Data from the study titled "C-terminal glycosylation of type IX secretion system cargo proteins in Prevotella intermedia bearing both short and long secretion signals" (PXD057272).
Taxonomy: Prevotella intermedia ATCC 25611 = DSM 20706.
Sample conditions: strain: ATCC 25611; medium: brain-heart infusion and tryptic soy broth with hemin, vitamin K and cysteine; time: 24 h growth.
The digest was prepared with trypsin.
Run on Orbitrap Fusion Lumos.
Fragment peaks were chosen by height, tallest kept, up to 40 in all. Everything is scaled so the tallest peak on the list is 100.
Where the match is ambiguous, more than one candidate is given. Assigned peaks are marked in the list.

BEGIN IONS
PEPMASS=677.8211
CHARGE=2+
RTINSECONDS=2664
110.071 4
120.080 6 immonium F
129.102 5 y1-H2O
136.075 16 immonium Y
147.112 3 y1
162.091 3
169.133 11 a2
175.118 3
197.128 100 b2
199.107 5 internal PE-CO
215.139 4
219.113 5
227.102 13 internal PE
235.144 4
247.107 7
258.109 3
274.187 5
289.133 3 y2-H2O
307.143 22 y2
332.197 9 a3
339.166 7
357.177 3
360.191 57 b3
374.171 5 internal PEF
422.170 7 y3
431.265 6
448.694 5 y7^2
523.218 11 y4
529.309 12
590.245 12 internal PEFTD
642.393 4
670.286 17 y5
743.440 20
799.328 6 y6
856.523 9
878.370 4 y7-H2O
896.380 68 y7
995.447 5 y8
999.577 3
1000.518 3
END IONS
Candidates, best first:
1. [+26.0157]-LGYVPEFTDC[+57.0215]K 0.90
Calculated monoisotopic mass: 1353.6275 Da | Cleavages seen: 9 of 10 | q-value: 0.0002